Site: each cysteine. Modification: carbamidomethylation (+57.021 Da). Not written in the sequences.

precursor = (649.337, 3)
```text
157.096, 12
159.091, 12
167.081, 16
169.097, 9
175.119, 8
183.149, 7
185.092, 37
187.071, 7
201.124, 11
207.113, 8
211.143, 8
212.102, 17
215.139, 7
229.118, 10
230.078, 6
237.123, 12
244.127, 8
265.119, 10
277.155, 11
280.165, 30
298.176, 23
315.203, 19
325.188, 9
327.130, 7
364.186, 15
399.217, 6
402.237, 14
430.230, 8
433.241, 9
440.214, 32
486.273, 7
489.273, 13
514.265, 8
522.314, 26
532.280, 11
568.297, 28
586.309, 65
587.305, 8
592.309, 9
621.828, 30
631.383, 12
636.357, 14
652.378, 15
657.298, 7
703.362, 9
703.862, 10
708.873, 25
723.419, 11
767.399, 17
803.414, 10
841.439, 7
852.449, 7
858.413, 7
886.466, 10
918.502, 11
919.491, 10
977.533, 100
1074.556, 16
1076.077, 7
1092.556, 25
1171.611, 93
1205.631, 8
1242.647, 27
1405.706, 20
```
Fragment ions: y3 +PAK (315.20), y4 +S (402.24), y6 +HL (652.38), y7 +A (723.42), y8 +Y (886.47), y10 +ST (1074.56), y11 +P (1171.61), y11^2 (586.31), y12 +A (1242.65), y12^2 (621.83), y13 +Y (1405.71), y13^2 (703.36), y15^2 +SI (803.41), y16^3 +P (568.30), b3 +SGV (244.13), y2-NH3 (201.12), y3-NH3 (298.18), SIY internal (364.19), PSIYA internal (532.28), PSTYAH internal (657.30), y13^2 iso1 (703.86)
Peptide call: SGVPSIYAPSTYAHLSPAK [99%]
Mods: none | Elemental formula: C89H136N22O27 | Monoisotopic mass: 1944.9945 Da | Intensity explained: 42% | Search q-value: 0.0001 | Protein match: Lipolysis-stimulated lipoprotein receptor (LSR, Q86X29) | Neutral mass: 1944.989 Da | Cleavage: one end was not made by the enzyme | Residues the ladder does not order: S1-V3, S5-I6, S10-T11, H14-L15, P17-K19

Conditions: organism=Homo sapiens. Conditions of this sample: material: retinal pigment epithelium, organelle-enriched fraction; clinical group: early AMD (Minnesota Grading System stage 2). The digest was prepared with trypsin. Spectrometer: Orbitrap Fusion Lumos.